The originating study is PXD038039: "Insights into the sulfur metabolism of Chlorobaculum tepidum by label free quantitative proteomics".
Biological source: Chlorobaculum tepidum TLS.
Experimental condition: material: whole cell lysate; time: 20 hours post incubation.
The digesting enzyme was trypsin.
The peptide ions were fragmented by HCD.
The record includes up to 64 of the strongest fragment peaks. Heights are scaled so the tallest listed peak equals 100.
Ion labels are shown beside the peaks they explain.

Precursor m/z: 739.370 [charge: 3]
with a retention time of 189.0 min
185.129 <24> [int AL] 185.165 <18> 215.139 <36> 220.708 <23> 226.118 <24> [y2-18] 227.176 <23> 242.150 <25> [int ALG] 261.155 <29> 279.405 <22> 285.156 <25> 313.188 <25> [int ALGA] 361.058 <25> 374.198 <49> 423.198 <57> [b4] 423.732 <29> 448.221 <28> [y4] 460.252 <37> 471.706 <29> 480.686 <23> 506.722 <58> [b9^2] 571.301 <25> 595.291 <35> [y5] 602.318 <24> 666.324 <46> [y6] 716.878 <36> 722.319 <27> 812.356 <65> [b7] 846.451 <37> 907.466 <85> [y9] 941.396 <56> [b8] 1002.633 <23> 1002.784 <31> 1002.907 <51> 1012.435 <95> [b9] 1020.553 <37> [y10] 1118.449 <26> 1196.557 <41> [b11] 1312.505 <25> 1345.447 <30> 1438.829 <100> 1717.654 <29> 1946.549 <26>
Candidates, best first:
1) HADVPYEEALALGALAFFGD[Dehydrated]K (unlikely)
Observed mass: 2215.088 Da